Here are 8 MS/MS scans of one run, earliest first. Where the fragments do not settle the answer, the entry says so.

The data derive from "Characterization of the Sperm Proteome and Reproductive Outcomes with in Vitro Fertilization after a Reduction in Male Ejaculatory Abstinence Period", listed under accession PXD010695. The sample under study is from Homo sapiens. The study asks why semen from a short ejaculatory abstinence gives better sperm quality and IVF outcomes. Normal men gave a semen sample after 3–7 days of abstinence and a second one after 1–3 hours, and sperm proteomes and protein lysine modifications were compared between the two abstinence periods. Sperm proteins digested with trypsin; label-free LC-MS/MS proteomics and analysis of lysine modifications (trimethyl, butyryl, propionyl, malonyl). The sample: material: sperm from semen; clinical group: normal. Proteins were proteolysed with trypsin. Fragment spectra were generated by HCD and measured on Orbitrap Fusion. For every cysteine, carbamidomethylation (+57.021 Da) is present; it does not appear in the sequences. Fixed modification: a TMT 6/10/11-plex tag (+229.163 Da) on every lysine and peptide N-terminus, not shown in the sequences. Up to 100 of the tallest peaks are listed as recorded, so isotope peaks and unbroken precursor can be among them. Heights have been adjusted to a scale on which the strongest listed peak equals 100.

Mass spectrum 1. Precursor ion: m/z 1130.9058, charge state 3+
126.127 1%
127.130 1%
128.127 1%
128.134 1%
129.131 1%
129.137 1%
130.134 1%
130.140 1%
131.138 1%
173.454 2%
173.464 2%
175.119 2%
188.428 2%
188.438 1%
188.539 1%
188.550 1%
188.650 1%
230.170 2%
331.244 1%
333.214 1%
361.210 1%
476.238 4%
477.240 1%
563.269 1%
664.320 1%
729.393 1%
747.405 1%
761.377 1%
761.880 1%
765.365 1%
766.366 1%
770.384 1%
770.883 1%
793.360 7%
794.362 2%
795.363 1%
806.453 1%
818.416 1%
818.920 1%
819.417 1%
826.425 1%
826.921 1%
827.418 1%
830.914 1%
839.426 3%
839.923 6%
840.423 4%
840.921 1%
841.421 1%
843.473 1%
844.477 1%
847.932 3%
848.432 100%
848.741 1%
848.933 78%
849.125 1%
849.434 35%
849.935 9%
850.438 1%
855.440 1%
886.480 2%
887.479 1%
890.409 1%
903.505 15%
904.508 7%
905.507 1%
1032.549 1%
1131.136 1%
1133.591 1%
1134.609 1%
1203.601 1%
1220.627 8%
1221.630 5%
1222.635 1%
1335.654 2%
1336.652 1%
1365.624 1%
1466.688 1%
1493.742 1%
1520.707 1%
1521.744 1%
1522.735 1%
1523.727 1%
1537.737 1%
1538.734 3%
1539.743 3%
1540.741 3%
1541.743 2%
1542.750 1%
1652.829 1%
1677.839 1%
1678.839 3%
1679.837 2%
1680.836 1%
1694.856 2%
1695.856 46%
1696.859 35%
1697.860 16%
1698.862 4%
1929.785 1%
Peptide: unidentified

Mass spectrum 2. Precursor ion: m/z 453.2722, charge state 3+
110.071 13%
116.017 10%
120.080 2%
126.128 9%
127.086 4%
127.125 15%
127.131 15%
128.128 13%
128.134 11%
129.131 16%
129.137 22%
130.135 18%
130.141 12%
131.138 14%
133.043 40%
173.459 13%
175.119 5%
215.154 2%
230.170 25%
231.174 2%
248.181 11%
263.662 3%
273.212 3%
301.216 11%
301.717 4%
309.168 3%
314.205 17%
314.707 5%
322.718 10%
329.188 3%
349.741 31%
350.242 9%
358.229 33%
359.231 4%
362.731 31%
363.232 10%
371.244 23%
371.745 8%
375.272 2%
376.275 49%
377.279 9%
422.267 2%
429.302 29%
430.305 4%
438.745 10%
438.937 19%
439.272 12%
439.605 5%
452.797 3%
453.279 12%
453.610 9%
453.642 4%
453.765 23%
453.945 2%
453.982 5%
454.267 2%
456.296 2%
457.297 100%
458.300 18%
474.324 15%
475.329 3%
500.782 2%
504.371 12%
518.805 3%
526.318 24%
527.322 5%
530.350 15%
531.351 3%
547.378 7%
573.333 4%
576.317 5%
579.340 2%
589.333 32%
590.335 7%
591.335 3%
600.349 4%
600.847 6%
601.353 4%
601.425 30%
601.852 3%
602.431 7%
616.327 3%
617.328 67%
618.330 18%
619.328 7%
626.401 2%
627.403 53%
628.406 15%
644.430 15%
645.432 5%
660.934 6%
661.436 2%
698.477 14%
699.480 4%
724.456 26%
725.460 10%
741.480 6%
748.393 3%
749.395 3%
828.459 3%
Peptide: unidentified

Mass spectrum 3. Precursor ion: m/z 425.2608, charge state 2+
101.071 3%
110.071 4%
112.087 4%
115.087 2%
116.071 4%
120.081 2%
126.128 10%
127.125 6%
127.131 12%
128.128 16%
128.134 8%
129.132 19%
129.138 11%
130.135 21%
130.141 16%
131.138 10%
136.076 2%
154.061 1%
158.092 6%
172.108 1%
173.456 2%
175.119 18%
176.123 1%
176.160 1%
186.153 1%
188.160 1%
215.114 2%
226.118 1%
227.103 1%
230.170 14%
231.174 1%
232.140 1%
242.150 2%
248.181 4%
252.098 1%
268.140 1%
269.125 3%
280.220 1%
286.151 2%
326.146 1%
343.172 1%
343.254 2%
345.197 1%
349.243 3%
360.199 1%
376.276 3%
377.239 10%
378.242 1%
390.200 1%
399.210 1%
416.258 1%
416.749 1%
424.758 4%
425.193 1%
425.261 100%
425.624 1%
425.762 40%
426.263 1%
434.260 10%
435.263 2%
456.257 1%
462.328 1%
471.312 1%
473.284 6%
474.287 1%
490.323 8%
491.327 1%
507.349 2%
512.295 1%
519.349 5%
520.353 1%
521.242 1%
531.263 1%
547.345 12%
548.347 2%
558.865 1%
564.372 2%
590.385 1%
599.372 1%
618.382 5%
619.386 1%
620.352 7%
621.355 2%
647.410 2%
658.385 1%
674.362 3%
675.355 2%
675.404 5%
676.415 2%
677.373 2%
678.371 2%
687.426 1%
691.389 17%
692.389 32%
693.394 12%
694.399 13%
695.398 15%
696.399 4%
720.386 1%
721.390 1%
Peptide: no peptide assigned

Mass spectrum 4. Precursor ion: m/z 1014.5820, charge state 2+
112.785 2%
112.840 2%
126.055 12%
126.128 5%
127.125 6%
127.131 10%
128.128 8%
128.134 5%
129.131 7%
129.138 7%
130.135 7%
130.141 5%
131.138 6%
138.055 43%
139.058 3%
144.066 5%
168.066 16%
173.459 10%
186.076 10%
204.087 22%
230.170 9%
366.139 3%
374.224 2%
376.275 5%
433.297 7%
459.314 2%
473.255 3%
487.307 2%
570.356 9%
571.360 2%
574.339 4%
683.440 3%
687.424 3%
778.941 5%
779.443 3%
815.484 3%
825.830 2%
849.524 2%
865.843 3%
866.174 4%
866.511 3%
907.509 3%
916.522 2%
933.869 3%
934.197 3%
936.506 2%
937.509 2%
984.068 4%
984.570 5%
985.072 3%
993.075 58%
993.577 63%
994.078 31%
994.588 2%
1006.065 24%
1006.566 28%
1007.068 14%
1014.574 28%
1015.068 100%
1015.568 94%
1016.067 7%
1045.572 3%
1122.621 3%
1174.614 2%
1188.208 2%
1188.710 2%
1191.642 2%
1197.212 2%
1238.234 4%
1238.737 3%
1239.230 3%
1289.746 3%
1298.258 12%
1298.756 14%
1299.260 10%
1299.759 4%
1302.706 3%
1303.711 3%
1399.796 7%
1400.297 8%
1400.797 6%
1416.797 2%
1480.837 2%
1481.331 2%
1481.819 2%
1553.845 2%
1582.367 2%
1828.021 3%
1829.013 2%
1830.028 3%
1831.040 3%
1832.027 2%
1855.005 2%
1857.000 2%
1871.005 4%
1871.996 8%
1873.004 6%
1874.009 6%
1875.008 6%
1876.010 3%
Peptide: no confident match

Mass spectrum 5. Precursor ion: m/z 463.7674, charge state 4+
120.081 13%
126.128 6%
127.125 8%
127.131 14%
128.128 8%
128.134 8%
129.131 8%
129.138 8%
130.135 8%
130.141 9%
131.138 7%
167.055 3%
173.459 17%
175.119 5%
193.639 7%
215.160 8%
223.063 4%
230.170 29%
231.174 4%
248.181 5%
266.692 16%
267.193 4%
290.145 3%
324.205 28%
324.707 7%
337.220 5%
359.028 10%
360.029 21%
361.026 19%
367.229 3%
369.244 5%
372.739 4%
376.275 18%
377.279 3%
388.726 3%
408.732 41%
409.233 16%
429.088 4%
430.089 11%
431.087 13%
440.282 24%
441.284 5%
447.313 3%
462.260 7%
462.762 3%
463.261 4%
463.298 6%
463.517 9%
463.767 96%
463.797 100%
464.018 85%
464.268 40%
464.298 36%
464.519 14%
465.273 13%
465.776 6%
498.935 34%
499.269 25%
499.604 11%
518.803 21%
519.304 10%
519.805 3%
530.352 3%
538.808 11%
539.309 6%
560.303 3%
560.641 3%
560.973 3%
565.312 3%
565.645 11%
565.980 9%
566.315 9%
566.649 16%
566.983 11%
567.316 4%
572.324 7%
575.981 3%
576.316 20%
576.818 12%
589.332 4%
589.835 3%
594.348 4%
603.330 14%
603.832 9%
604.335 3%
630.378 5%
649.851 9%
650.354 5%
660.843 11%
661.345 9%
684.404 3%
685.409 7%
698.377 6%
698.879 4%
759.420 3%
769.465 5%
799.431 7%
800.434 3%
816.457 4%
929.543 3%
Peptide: not identified

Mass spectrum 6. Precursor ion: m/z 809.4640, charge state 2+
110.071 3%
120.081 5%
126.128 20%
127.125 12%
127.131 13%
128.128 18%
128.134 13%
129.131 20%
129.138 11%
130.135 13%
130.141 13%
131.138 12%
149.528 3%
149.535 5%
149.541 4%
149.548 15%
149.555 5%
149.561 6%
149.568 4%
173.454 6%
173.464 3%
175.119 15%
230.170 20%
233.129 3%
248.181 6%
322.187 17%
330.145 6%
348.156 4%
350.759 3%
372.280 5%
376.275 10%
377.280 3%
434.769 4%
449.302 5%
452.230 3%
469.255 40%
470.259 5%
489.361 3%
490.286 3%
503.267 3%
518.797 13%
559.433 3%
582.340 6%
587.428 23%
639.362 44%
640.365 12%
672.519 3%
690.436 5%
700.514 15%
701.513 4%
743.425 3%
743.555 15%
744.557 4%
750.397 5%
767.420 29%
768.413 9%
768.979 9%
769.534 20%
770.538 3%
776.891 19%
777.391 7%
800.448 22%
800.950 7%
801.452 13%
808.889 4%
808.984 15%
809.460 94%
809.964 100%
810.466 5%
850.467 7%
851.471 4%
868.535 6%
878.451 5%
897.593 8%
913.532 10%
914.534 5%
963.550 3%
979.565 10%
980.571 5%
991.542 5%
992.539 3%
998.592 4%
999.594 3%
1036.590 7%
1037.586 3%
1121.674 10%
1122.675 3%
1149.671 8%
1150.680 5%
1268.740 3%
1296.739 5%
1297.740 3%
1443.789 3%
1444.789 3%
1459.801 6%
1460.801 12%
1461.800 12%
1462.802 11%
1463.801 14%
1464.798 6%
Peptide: KASGM(+15.99)SLFFR, probability 25% / KASGM(+15.99)LSFFR, probability 10%
Two adjacent residues could be the other way round.
Peak annotations (top candidate):
  175.119 y1
  322.187 y2
  469.255 y3
  582.340 y4
  587.428 b1
  1036.590 b6
  518.797 b6++
  1149.671 b7
  1296.739 b8
  452.230 y3-NH3
  559.433 a1
  1121.674 a7
  1268.740 a8
  809.460 precursor++
  120.081 F immonium
  230.170 cleaved tag
  126.128 reporter ion
  127.125 reporter ion
  127.131 reporter ion
  128.128 reporter ion
  128.134 reporter ion
  129.131 reporter ion
  129.138 reporter ion
  130.135 reporter ion
  130.141 reporter ion
  131.138 reporter ion
  470.259 y3 13C
  809.964 precursor++ 13C
  810.466 precursor++ 13C2
  1037.586 b6 13C
  1122.675 a7 13C
  1150.680 b7 13C
  1297.740 b8 13C

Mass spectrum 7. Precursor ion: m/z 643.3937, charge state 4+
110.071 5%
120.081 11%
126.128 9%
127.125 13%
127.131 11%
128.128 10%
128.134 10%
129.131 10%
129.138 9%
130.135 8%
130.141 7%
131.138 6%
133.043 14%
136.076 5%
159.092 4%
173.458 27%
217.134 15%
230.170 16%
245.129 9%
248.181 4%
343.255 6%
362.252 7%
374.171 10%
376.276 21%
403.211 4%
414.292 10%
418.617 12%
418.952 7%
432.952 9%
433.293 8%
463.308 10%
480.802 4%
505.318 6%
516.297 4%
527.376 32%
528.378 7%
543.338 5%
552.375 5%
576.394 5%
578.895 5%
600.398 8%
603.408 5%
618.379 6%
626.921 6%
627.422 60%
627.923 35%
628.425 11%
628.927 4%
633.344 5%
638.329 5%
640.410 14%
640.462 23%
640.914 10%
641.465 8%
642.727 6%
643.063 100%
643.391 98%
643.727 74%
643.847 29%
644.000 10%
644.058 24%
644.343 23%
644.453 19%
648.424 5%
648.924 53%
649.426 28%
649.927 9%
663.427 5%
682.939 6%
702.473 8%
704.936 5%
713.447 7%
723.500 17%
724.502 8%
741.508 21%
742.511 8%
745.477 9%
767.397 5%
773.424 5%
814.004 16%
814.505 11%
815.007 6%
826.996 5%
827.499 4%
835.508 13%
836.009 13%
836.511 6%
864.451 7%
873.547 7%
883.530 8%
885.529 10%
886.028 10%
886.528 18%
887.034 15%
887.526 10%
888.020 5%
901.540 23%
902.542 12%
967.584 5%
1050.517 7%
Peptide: not identified
Seems to contain ions of: IFQMDEGLNHIMPR (3+, m/z 644.00): y3 403.211, y4 516.297, b3 618.379, y6 767.397, b5 864.451, b7 1050.517

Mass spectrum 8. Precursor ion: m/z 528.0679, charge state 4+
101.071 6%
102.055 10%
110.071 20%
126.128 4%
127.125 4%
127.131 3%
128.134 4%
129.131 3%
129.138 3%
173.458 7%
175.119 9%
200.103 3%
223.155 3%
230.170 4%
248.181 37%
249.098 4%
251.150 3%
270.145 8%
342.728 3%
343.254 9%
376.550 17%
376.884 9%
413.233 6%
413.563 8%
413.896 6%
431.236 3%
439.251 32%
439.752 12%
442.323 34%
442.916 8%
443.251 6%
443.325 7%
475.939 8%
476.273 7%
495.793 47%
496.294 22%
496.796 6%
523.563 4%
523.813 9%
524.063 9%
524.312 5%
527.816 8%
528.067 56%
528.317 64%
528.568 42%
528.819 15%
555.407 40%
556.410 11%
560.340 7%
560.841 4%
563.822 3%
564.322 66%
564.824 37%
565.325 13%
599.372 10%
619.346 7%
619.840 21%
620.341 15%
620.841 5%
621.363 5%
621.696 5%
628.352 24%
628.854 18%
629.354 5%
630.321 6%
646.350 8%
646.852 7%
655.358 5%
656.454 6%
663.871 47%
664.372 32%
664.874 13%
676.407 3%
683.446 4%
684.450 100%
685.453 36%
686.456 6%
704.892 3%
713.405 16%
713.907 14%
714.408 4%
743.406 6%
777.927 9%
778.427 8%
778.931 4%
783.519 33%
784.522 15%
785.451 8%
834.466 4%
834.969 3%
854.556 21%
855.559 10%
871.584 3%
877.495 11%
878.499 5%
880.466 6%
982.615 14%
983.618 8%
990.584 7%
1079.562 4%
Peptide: no peptide assigned